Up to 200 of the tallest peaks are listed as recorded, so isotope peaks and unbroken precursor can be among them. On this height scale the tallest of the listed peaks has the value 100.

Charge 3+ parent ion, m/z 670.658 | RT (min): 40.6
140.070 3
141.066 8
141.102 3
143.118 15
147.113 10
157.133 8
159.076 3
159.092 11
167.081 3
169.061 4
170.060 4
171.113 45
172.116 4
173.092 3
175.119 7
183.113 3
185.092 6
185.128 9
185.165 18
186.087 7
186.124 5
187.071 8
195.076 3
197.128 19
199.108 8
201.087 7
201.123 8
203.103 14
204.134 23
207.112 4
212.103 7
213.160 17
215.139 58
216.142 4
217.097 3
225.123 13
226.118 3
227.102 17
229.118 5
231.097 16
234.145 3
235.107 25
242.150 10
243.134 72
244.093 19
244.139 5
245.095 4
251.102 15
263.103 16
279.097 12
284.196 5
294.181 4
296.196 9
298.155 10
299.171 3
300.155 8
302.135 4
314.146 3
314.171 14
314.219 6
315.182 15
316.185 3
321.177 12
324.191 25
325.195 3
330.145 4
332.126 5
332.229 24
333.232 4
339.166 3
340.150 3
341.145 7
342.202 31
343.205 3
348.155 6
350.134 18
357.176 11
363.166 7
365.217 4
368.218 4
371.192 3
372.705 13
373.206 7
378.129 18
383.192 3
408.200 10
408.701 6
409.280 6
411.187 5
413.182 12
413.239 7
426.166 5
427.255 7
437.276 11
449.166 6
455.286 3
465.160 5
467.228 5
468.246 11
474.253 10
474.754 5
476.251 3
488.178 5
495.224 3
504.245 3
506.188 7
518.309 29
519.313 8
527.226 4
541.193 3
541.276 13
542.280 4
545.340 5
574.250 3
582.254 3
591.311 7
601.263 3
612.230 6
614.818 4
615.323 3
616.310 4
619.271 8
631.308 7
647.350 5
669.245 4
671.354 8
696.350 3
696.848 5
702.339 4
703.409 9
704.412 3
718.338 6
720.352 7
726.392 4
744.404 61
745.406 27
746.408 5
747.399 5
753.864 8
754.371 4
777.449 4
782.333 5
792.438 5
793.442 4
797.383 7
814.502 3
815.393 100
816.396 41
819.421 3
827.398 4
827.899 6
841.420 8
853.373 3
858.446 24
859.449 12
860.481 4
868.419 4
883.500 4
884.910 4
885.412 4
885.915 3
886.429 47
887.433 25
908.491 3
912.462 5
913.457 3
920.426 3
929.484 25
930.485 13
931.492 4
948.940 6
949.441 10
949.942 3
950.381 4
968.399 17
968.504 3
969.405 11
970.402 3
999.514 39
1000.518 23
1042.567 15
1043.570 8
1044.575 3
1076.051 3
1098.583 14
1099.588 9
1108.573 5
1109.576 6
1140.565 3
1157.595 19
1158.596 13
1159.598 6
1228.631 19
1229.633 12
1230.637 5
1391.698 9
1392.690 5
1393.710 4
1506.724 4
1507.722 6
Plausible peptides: {"LGADFDYADLANPEWKGK": "99%"}
Chemical formula: C92H132N22O29 | Monoisotopic mass: 2008.9531 Da | Intensity explained: 41% | Bond coverage: 17 of 17 | Taxon: Aliivibrio salmonicida | Neutral mass: 2008.952 Da | Order not shown by the fragments: none
Marked peaks:
143.12 a2
147.11 y1
159.09 imm W
171.11 b2
172.12 b2 13C
186.12 y2-18
204.13 y2
242.15 b3
244.09 internal GAD
245.10 internal GAD 13C
299.17 internal LAN
300.16 internal ADL
314.22 y3-18
332.23 y3
333.23 y3 13C
339.17 b4-18
341.15 internal NPE
350.13 internal DYA
357.18 b4
371.19 internal ADLA
372.71 y6^2
373.21 y6^2 13C
378.13 internal DFD
413.18 internal PEW
426.17 internal FDY
449.17 internal ADFD
465.16 internal DYAD
476.25 a5
504.25 b5
518.31 y4
519.31 y4 13C
527.23 internal NPEW
541.19 internal DFDY
541.28 internal PEWK
542.28 internal PEWK 13C
601.26 b6-18
614.82 y11^2
615.32 y11^2 13C
619.27 b6
647.35 y5
696.35 y12^2
696.85 y12^2 13C
726.39 y6-18
744.40 y6
745.41 y6 13C
746.41 y6 13C2
753.86 y13^2
754.37 y13^2 13C
782.33 b7
827.40 y14^2
827.90 y14^2 13C
841.42 y7-17
853.37 b8
858.45 y7
859.45 y7 13C
884.91 y15^2
885.41 y15^2 13C
885.92 y15^2 13C2
912.46 y8-17
920.43 y16^2
929.48 y8
930.49 y8 13C
931.49 y8 13C2
948.94 y17^2
949.44 y17^2 13C
949.94 y17^2 13C2
950.38 b9-18
968.40 b9
969.41 b9 13C
970.40 b9 13C2
1042.57 y9
1043.57 y9 13C
1044.58 y9 13C2
1140.57 y10-17
1157.60 y10
1158.60 y10 13C
1159.60 y10 13C2
1228.63 y11
1229.63 y11 13C
1230.64 y11 13C2
1391.70 y12
1392.69 y12 13C
1506.72 y13
1507.72 y13 13C
Likely interfering peptide: ELVLAPSYFSSK/2 at m/z 670.86, with y2 234.15, b2 243.13, y3 321.18, b3 342.20, b4 455.29, y4 468.25, y5 631.31, y6 718.34, y7 815.39, y8 886.43, y9 999.51, y10 1098.58

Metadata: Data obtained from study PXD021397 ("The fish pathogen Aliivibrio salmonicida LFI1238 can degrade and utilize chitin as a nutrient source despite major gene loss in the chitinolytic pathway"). Organism(s): Aliivibrio salmonicida LFI1238. Experimental condition: strain: LFI1238; medium: minimal medium with 1% beta-chitin as sole carbon source; time: mid-exponential phase. Protease for the digest: trypsin. Spectra were recorded on Q Exactive using HCD fragmentation.